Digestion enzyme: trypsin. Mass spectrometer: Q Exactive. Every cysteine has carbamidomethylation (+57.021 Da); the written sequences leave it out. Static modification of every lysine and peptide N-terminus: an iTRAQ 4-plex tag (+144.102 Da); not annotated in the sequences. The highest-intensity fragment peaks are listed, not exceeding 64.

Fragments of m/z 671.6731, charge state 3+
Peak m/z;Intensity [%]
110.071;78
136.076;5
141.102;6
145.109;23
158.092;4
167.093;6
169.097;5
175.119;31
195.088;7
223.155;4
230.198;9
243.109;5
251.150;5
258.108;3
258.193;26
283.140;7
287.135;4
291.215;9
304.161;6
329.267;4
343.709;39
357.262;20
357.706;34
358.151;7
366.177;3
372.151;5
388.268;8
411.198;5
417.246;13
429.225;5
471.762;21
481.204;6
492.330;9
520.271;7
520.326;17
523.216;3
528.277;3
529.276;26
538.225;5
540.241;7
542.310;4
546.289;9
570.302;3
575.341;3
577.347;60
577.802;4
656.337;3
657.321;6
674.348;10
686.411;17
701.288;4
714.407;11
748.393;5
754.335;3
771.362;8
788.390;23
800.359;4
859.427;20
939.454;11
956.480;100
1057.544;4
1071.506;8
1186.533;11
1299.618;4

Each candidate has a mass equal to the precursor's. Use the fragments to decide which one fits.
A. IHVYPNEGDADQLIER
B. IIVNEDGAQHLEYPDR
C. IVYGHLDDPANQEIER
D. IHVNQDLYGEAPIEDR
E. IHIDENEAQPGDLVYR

Choice C, IVYGHLDDPANQEIER. Counting the matched b and y ions gives 4 for A, 2 for B, 21 for C, 3 for D and 2 for E.

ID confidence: 99%
Assignments: [(175.119, "y1"), (304.161, "y2"), (417.246, "y3"), (546.289, "y4"), (674.348, "y5"), (788.390, "y6"), (859.427, "y7"), (956.480, "y8"), (1071.506, "y9"), (1186.533, "y10"), (1299.618, "y11"), (258.193, "b1"), (357.262, "b2"), (520.326, "b3"), (577.347, "b4"), (714.407, "b5"), (357.706, "b5^2"), (471.762, "b7^2"), (1057.544, "b8"), (529.276, "b8^2"), (577.802, "b9^2"), (158.092, "y1-NH3"), (287.135, "y2-NH3"), (528.277, "y4-H2O"), (656.337, "y5-H2O"), (657.321, "y5-NH3"), (771.362, "y6-NH3"), (939.454, "y8-NH3"), (520.271, "b8-H2O^2"), (230.198, "a1"), (329.267, "a2"), (492.330, "a3"), (686.411, "a5"), (141.102, "internal-PA-CO"), (167.093, "internal-GH-CO"), (169.097, "internal-PA"), (195.088, "internal-GH"), (223.155, "internal-HL-CO"), (243.109, "internal-NQ"), (251.150, "internal-HL"), (258.108, "internal-QE"), (283.140, "internal-PAN"), (358.151, "internal-YGH"), (366.177, "internal-HLD"), (372.151, "internal-NQE"), (411.198, "internal-PANQ"), (481.204, "internal-HLDD"), (540.241, "internal-PANQE"), (110.071, "immonium H"), (136.076, "immonium Y"), (145.109, "intact tag")]